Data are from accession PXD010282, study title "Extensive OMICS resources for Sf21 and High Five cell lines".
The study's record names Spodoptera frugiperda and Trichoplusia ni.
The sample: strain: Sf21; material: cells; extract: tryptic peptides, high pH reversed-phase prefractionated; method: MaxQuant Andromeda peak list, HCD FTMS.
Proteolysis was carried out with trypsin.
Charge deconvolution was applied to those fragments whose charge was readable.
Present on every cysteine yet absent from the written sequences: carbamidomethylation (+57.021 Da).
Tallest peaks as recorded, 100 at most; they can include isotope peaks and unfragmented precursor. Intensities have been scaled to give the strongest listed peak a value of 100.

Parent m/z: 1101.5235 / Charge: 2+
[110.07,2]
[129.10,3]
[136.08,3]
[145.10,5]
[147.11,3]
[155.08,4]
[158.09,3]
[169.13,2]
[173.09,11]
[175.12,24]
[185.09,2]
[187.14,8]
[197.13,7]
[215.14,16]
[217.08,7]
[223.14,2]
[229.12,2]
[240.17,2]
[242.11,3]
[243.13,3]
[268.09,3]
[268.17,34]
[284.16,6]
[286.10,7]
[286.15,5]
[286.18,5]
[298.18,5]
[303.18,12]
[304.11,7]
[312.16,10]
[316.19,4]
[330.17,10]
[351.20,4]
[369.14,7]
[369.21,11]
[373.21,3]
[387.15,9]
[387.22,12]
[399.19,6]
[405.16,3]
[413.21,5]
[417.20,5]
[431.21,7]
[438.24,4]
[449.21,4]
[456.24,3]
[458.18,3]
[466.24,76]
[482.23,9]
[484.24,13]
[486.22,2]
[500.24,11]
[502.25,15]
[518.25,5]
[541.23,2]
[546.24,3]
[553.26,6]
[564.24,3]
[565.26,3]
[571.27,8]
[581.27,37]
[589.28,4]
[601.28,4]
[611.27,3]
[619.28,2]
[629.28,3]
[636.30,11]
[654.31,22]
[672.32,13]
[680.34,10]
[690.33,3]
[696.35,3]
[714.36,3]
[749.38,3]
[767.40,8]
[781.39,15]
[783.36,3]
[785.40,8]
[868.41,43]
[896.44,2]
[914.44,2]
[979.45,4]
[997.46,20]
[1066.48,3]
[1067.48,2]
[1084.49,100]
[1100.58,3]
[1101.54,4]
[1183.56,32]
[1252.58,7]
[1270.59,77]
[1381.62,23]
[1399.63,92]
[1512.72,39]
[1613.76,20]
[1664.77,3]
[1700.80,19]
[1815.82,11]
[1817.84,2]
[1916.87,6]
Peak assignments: imm. Y (136.08) | a2 (145.10) | b2-H2O (155.08) | y1-NH3 (158.09) | b2 (173.09) | y1 (175.12) | internal TL-CO (187.14) | internal TL-H2O (197.13) | internal TL (215.14) | internal TD (217.08) | internal IE (243.13) | b3-H2O (268.17) | internal TDS-H2O (286.10) | y2-NH3 (286.15) | b3 (286.18) | internal TLT-H2O (298.18) | y2 (303.18) | internal TDS (304.11) | internal LTD-H2O (312.16) | internal TLT (316.19) | internal LTD (330.17) | b4-H2O (369.21) | b4 (387.22) | internal TDST (405.16) | internal LTDS (417.20) | internal TLTD (431.21) | y3-NH3 (449.21) | y3 (466.24) | b5-H2O (484.24) | b5 (502.25) | y4-NH3 (564.24) | b6-H2O (571.27) | y4 (581.27) | b6 (589.28) | b7-H2O (672.32) | y5 (680.34) | b7 (690.33) | y6 (781.39) | b8-H2O (785.40) | y7 (868.41) | b9-H2O (914.44) | y8-H2O (979.45) | y8 (997.46) | y9-H2O (1066.48) | y9 (1084.49) | y10 (1183.56) | y11-H2O (1252.58) | y11 (1270.59) | y12-H2O (1381.62) | y12 (1399.63) | y13 (1512.72) | y14 (1613.76) | y15 (1700.80) | y16 (1815.82) | y17 (1916.87)
Leading candidate: ATLTDSTIESVSESTVDYQR
ID confidence: 0.99
Calculated mass: 2201.0336 Da; Error: -0.5 ppm; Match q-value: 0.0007; Residues whose order the peaks leave open: A1-T2